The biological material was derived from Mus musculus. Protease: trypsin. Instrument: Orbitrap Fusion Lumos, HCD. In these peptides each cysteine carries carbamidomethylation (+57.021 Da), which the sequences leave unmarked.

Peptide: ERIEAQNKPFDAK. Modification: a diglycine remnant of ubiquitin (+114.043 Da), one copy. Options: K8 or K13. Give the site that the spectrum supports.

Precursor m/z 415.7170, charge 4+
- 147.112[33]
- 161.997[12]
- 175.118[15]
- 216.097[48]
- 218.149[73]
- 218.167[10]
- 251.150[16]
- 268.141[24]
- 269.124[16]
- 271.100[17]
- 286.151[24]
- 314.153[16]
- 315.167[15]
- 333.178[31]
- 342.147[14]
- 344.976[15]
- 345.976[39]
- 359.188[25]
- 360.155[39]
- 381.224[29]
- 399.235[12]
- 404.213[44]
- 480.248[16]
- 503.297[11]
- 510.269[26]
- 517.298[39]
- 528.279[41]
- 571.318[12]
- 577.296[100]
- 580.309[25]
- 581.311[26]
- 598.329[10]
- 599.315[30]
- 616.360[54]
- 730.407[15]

The evidence from y1 at 147.112, y2 at 218.149 and y5 at 577.296 fits K8 and not K13. Assigned site K8: ERIEAQNK[GG]PFDAK.

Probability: 99%
Labelled peaks:
| m/z | ion |
|---|---|
| 147.112 | y1 |
| 218.149 | y2 |
| 268.141 | b2-H2O |
| 269.124 | b2-NH3 |
| 286.151 | b2 |
| 315.167 | y3-H2O |
| 333.178 | y3 |
| 360.155 | internal PFD |
| 381.224 | b3-H2O |
| 399.235 | b3 |
| 480.248 | y4 |
| 510.269 | b4-H2O |
| 528.279 | b4 |
| 571.318 | a5 |
| 577.296 | y5 |
| 581.311 | b5-H2O |
| 599.315 | b5 |